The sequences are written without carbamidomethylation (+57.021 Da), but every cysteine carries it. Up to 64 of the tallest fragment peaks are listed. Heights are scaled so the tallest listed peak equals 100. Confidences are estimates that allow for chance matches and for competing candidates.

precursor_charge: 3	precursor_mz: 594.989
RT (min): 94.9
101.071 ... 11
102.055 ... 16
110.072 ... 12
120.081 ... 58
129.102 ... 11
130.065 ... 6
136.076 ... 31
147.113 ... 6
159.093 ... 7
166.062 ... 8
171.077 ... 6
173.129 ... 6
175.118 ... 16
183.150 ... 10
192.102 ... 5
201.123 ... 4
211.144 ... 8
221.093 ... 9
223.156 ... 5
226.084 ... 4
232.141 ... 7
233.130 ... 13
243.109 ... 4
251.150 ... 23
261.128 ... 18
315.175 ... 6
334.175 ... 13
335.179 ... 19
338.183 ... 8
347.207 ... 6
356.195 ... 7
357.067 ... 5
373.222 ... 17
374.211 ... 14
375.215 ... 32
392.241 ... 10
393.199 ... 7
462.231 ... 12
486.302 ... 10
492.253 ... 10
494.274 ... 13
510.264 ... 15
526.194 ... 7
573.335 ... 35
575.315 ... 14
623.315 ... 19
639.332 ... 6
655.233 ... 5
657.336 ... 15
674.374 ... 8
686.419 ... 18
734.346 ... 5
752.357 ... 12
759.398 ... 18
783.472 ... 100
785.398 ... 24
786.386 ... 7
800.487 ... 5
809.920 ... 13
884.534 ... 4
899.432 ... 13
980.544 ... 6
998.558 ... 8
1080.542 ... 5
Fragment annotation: 175.118 (y1 +R); 373.222 (y3 +PT); 486.302 (y4 +L); 573.335 (y5 +S); 686.419 (y6 +L); 783.472 (y7 +P); 392.241 (y7++); 884.534 (y8 +T); 998.558 (y9 +N); 251.150 (b2 +LH); 338.183 (b3 +S); 510.264 (b5 +TA); 657.336 (b6 +F); 785.398 (b7 +Q); 393.199 (b7++); 899.432 (b8 +N); 356.195 (y3-NH3); 980.544 (y9-H2O); 492.253 (b5-H2O); 639.332 (b6-H2O); 223.156 (a2); 173.129 (internal-LS-CO); 183.150 (internal-PL-CO); 201.123 (internal-LS); 211.144 (internal-PL); 243.109 (internal-QN); 101.071 (immonium Q); 110.072 (immonium H); 120.081 (immonium F)
Possible sequences:
* LHSTAFQNTPLSLPTR (near certain, 99%)
Modifications: none
Formula: C79H127N23O24
Calculated mass: 1781.9424 Da
Explained intensity: 55%
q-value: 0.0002
Protein: Cytochrome b-c1 complex subunit 1, mitochondrial (COR1, P07256)
Location: 164-179
Residues whose order the peaks leave open: L1-H2, T4-A5, P14-T15

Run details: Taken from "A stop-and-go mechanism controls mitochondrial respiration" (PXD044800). This sample is of Saccharomyces cerevisiae origin. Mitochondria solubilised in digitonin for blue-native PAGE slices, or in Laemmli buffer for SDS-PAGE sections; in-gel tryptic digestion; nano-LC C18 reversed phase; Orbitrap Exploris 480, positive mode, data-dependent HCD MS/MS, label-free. Sample conditions: material: mitochondria. Protease: trypsin. The peptides were measured on Orbitrap Exploris 480.